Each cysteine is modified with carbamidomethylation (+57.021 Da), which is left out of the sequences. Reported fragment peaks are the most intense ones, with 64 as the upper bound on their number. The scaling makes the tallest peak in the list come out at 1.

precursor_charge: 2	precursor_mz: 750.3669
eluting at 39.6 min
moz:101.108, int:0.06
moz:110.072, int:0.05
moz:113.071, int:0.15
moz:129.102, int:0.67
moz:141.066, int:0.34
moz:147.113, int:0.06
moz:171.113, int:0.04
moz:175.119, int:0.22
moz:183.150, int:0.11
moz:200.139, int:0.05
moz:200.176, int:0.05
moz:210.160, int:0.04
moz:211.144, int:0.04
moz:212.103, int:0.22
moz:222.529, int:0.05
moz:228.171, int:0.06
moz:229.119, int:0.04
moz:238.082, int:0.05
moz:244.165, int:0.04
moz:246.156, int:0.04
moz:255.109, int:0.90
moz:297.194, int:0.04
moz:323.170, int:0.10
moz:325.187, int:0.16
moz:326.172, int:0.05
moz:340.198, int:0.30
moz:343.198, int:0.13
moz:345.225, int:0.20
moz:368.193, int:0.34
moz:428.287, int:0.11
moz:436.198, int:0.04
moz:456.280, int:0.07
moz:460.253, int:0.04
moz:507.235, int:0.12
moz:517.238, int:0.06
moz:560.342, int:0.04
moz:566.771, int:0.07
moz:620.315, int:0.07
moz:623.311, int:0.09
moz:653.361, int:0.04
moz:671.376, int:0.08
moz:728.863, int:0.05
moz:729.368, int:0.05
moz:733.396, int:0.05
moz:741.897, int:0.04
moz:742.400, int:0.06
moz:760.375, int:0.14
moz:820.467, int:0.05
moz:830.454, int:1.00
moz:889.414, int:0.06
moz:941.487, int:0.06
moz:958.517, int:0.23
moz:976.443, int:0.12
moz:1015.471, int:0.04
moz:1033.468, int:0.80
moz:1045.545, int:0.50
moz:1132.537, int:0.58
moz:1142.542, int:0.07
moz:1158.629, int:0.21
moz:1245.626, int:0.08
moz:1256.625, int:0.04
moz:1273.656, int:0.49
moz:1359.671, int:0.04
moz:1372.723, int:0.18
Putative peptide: [Carbamyl]-PNIVGSEHYDVAR (0.99)
Elemental formula: C64H98N20O22
Monoisotopic mass: 1498.7165 Da
Precursor mass error: +1.9 ppm
Share of listed intensity explained: 45%
Bond coverage: 12 of 12
Protein match: ATP synthase F(1) complex subunit beta, mitochondrial (ATP5F1B, P06576)
Taxon: Homo sapiens
Precursor neutral mass: 1498.719 Da
Ion assignments:
- y1, 175.119
- y2, 246.156
- y3, 345.225
- y4, 460.253
- y5, 623.311
- y6, 760.375
- y7, 889.414
- y8, 976.443
- y9, 1033.468
- y9++, 517.238
- y10, 1132.537
- y10++, 566.771
- y11, 1245.626
- y12, 1359.671
- b1, 141.066
- b2, 255.109
- b3, 368.193
- b2-NH3, 238.082
- a1, 113.071
- a3, 340.198
- int VA, 171.113
- H immonium, 110.072

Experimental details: The sample was sourced from Homo sapiens. The sample: material: liver tissue; method: LC-MS/MS, Q Exactive HF. Precursors were fragmented using HCD.